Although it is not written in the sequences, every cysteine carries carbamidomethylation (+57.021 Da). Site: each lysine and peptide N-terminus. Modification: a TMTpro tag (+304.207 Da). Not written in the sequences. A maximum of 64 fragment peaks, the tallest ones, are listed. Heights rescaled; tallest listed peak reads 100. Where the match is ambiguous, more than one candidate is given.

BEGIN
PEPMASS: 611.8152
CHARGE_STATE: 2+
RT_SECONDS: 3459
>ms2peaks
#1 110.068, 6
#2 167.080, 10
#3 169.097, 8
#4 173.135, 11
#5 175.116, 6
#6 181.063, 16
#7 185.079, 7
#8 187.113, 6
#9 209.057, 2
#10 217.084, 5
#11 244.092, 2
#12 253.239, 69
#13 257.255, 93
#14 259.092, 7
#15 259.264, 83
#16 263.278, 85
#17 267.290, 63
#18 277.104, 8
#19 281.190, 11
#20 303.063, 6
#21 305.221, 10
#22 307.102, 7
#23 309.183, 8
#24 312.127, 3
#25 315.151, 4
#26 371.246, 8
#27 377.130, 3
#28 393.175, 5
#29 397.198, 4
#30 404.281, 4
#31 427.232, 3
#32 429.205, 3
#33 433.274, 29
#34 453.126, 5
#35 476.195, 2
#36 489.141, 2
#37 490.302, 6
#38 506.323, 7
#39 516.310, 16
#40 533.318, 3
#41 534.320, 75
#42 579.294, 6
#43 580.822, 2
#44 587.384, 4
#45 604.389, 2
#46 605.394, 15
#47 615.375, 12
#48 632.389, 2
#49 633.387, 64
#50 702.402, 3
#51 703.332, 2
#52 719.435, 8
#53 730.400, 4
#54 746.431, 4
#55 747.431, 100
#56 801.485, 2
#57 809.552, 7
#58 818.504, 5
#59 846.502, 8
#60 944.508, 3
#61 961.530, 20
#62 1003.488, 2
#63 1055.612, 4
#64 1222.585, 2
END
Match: QTVNVDEN 0.99
Monoisotopic mass: 1221.6162 Da
Precursor error: -0.3 ppm
Matched intensity: 37%
Bonds covered: 6 of 7
Order not shown by the fragments: E7-N8
Explained peaks: 377.13: y3, 476.20: y4, 433.27: b1, 534.32: b2, 633.39: b3, 747.43: b4, 846.50: b5, 961.53: b6, 244.09: y2-H2O, 516.31: b2-H2O, 615.38: b3-H2O, 730.40: b4-NH3, 944.51: b6-NH3, 506.32: a2, 605.39: a3, 719.44: a4, 818.50: a5

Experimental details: Organism of origin: Cricetulus griseus. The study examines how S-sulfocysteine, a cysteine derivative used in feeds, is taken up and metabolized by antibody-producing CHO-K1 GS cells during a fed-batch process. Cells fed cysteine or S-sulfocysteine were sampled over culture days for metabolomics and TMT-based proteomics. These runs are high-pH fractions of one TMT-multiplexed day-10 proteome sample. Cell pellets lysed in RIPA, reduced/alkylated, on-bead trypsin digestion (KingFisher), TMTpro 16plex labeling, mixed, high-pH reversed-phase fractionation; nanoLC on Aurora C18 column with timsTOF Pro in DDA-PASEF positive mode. Proteins were digested with trypsin. The instrument was timsTOF Pro.